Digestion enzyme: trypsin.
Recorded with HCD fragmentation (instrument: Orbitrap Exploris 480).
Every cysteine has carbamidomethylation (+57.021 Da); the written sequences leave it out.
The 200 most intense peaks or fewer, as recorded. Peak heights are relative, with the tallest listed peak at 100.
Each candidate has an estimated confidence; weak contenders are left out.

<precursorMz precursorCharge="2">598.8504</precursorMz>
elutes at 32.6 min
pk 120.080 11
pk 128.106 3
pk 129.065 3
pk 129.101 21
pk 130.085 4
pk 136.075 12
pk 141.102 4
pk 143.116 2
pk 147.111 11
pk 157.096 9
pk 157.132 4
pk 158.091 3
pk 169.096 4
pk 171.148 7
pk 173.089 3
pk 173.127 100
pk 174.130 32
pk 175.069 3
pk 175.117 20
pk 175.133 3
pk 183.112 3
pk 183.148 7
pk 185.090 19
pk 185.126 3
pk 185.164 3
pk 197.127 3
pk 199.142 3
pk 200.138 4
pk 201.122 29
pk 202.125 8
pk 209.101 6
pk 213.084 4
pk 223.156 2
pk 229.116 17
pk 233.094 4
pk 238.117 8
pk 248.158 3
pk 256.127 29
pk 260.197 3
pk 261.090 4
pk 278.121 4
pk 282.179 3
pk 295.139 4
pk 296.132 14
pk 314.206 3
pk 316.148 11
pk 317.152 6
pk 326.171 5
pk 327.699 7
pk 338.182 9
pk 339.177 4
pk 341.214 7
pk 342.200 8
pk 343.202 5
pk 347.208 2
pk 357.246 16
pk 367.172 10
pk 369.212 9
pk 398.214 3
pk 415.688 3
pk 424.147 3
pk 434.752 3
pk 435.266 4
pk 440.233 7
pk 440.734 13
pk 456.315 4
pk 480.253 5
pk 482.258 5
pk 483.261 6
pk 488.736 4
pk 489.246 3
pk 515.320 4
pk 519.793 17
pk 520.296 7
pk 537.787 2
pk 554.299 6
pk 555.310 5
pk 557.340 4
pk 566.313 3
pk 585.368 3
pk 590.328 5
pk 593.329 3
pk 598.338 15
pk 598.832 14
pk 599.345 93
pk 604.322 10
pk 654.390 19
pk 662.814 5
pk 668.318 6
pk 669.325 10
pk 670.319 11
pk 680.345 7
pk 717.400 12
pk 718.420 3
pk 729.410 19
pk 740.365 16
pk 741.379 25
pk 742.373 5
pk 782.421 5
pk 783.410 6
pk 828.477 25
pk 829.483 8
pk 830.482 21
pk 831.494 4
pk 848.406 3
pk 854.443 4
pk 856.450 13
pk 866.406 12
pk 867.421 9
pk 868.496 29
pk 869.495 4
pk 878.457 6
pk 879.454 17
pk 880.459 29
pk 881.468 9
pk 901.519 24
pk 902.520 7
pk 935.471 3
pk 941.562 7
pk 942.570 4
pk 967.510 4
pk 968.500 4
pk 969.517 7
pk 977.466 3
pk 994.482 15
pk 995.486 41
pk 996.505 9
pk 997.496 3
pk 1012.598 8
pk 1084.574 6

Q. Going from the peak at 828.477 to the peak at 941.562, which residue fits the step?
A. The difference is 113.085, which corresponds to leucine or isoleucine (L/I), residue mass 113.084.

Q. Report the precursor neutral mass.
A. 1195.686 Da, calculated as (m/z − 1.00728) × 2.

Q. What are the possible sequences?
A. SPAIVSADVPLK (confident, 99%)

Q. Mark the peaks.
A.
y1: 147.111
y2: 260.197
y3: 357.246
y4: 456.315
y7: 729.410
y8: 828.477
y9: 941.562
y10: 1012.598
b2: 185.090
b3: 256.127
b4: 369.212
b6: 555.310
b8: 741.379
y1-H2O: 129.101
y1-NH3: 130.085
b3-H2O: 238.117
a2: 157.096
a4: 341.214
parent-NH3^2+: 590.328
y8 isotope: 829.483
y9 isotope: 942.570

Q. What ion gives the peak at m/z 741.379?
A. The signal at m/z 741.379 corresponds to b8, namely the first 8 residues (SPAIVSAD), charge 1+.

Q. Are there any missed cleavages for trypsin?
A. There are none.

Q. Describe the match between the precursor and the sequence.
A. m/z (calc) = 598.8479; error = +4.2 ppm.